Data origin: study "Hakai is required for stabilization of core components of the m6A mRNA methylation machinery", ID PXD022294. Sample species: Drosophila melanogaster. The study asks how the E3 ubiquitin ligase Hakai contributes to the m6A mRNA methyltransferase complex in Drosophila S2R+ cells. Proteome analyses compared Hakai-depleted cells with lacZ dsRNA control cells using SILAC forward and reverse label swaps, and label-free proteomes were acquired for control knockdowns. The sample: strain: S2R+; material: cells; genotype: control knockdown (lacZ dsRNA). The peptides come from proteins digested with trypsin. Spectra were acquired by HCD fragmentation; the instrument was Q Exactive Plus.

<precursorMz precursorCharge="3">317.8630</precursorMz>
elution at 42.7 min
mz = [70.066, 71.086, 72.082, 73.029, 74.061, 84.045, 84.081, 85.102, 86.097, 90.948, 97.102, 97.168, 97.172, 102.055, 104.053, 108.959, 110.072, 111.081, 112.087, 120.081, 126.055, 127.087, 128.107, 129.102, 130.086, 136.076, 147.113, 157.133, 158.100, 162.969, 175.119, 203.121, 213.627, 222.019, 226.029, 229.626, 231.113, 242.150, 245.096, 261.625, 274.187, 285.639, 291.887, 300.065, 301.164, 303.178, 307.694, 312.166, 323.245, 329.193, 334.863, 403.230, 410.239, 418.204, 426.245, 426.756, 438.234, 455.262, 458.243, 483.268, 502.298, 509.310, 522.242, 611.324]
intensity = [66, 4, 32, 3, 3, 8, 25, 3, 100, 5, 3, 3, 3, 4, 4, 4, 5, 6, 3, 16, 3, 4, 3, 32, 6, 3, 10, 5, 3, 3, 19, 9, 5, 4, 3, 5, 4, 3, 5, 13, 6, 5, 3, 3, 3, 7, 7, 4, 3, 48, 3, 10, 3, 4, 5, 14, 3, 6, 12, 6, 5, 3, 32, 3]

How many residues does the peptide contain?
Residues: 9.

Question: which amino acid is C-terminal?
The residue is arginine (R).

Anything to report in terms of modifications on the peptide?
No.

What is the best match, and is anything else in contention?
1) VKLQGPPGR - 99%

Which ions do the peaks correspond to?
175.119  y1
329.193  y3
426.245  y4
213.627  y4²⁺
483.268  y5
611.324  y6
426.756  y8²⁺
312.166  y3-NH3
323.245  b3-H2O
509.310  b5-NH3
242.150  internal-LQ
70.066  Imm-P
72.082  Imm-V
84.045  Imm-Q-NH3
84.081  Imm-K-NH3
86.097  Imm-L/I
112.087  Imm-R-NH3